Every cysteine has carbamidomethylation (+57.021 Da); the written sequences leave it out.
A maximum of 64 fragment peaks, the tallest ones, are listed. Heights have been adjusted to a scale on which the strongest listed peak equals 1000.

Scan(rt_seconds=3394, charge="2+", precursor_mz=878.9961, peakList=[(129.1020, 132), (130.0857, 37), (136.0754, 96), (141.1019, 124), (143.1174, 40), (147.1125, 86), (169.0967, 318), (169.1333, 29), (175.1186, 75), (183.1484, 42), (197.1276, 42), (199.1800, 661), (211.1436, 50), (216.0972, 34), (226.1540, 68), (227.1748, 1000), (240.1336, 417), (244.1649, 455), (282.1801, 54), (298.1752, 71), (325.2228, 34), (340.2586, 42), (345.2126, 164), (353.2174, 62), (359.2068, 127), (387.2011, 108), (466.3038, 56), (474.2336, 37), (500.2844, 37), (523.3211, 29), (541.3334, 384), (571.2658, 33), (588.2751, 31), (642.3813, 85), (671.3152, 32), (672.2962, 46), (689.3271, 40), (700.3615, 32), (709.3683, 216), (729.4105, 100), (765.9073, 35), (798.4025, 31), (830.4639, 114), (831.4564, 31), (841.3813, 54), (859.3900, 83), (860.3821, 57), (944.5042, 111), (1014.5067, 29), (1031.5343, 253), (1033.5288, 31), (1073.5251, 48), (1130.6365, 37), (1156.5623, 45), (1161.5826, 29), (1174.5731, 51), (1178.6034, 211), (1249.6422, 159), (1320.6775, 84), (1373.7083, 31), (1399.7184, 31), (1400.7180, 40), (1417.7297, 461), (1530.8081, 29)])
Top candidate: IIIPAAFSNTSTPVTPK - near certain, 99%
PTMs: none
Monoisotopic mass: 1755.9771 Da
Precursor error: +0.3 ppm
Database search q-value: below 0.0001
Source protein: Uncharacterized protein (PHATRDRAFT_42911, B7FQ00)
Protein positions: 280-296
Species: Phaeodactylum tricornutum
Precursor neutral mass: 1755.978 Da
Peak labels:
mz,ion
227.1748,b2
199.1800,a2
1417.7297,y14
244.1649,y2
240.1336,internal-PAA
541.3334,y5
169.0967,internal-PA
1031.5343,y10
709.3683,y14++
1178.6034,y11
345.2126,y3
1249.6422,y12
129.1020,y1-H2O
141.1019,internal-PA-CO
830.4639,y8
944.5042,y9
387.2011,internal-PAAF
729.4105,y7
147.1125,y1
642.3813,y6
1320.6775,y13
298.1752,internal-TPV
226.1540,y2-H2O
353.2174,internal-IPAA
282.1801,internal-IPA
211.1436,internal-IP
340.2586,b3
197.1276,internal-PV
183.1484,internal-IP-CO
1400.7180,y14-H2O iso1
130.0857,y1-NH3
474.2336,internal-PAAFS
765.9073,y15++
216.0972,internal-NT
700.3615,y14-H2O++
1399.7184,y14-H2O
588.2751,internal-PAAFSN
1530.8081,y15
1014.5067,y10-NH3
1161.5826,y11-NH3
523.3211,y5-H2O
169.1333,internal-PV-CO

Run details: organism=Phaeodactylum tricornutum. The sample: material: cells. The enzyme used for digestion was trypsin. The mass spectrometer was Q Exactive Plus.